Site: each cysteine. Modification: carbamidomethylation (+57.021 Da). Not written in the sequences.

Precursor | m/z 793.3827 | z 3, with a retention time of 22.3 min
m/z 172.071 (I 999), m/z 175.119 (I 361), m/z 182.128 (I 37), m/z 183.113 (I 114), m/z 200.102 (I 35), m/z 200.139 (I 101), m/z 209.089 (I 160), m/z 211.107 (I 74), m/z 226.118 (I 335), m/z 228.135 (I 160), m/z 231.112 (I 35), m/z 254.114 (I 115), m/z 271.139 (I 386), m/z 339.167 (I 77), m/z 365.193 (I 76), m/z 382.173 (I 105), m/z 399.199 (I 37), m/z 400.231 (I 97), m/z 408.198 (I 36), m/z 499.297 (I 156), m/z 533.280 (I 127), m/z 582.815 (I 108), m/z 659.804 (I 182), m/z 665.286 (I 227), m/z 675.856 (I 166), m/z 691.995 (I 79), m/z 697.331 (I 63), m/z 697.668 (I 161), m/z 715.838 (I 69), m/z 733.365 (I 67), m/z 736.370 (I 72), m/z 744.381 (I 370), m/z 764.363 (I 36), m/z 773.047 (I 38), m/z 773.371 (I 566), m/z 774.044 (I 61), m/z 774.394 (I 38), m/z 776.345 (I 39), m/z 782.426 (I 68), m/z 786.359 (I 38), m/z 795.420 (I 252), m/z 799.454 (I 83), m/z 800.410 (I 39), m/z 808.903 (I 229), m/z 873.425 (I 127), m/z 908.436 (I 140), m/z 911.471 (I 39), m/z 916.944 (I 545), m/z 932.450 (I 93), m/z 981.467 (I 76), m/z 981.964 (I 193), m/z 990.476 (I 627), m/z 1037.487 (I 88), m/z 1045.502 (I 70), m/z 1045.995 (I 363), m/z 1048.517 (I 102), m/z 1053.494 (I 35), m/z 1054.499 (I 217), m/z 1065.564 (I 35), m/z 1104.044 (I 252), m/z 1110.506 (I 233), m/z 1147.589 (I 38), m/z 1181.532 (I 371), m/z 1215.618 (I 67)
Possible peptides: {"(carb)-QVQFSEEHWVHESGRPVQR": "99%"}
Modified residues: carbamylation on the N-terminus; Theoretical neutral mass: 2377.1312 Da; Protein match: Basement membrane-specific heparan sulfate proteoglycan core protein (HSPG2, P98160); Residues: 661-679; Species: Homo sapiens; Neutral mass: 2377.126 Da; Residues whose order the peaks leave open: H11-E12, S13-R15, P16-Q18
Marked peaks: 172.071: b1 | 175.119: y1 | 200.139: internal VQ-CO | 228.135: internal VQ | 254.114: b2-NH3 | 271.139: b2 | 382.173: b3-NH3 | 399.199: b3 | 400.231: y7^2 | 499.297: y4 | 533.280: y9^2 | 582.815: y10^2 | 675.856: y11^2 | 744.381: y12^2 | 782.426: y7-NH3 | 799.454: y7 | 808.903: y13^2 | 873.425: y14^2 | 908.436: y15-NH3^2 | 911.471: y8-NH3 | 916.944: y15^2 | 981.467: y16-H2O^2 | 981.964: y16-NH3^2 | 990.476: y16^2 | 1045.502: y17-H2O^2 | 1045.995: y17-NH3^2 | 1048.517: y9-NH3 | 1054.499: y17^2 | 1065.564: y9 | 1104.044: y18^2 | 1147.589: y10-NH3

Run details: Species: Homo sapiens. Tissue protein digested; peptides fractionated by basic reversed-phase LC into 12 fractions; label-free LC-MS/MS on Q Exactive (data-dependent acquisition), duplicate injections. Sample conditions: material: lung tissue; clinical group: lung squamous cell carcinoma tumor; method: label-free LC-MS/MS, Q Exactive, basic reversed-phase fractionation; fraction: bRPLC fraction 12. Proteolytic enzyme: trypsin. Fragmentation mode: HCD.